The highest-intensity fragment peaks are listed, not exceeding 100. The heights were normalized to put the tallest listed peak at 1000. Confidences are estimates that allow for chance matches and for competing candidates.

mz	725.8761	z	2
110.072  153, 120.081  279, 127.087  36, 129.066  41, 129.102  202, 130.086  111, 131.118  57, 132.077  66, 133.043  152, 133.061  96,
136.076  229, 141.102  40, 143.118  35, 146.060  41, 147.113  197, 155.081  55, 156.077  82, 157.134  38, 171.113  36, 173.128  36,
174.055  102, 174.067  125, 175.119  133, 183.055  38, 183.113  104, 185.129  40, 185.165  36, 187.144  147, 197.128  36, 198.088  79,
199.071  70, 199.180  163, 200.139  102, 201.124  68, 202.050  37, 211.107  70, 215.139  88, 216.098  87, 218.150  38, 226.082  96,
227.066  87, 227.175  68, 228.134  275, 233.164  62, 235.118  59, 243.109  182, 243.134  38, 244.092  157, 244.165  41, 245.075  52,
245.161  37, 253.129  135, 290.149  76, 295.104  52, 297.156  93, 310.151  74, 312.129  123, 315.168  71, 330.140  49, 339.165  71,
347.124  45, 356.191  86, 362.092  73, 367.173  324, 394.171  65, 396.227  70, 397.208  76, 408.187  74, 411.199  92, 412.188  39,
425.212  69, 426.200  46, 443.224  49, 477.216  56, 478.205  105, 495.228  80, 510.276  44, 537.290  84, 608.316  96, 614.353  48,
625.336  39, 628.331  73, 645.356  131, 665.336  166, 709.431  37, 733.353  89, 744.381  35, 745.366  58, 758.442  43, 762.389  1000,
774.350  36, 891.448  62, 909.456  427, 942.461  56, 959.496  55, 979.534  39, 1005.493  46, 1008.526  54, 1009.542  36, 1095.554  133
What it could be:
* INQSVFPGLQGGPH (very strong)
Mods: none; Elemental formula: C65H99N19O19; Monoisotopic mass: 1449.7365 Da; Precursor mass error: +0.8 ppm; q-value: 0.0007; Specificity: one end was not made by the enzyme; Order not shown by the fragments: I1-N2
Fragment ions:
y8	762.389
y9	909.456
y4	367.173
imm. F	120.081
b2	228.134
NQ internal	243.109
y7	665.336
imm. H	110.072
y2	253.129
y11	1095.554
NQS-18 internal	312.129
y5-17	478.205
a2	200.139
y6	608.316
QSV-18 internal	297.156
QS internal	216.098
b3	356.191
y1	156.077
y5	495.228
QS-18 internal	198.088
y3	310.151
QSV internal	315.168
b3-17	339.165
b2-17	211.107
PGLQ internal	396.227
b4-18	425.212
y2-18	235.118
y8-17	745.366
PG internal	155.081
y10	1008.526
b4	443.224
NQS internal	330.140
b4-17	426.200
GL internal	171.113
PG-28 internal	127.087
GL-28 internal	143.118

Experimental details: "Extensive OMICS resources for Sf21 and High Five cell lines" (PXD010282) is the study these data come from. The study covers Spodoptera frugiperda and Trichoplusia ni. Sample conditions: strain: Sf21; material: cells; extract: tryptic peptides, high pH reversed-phase prefractionated; method: MaxQuant Andromeda peak list, HCD FTMS. Digestion of the proteins employed trypsin. Fragments with a clear isotope pattern were recalculated as singly charged ions.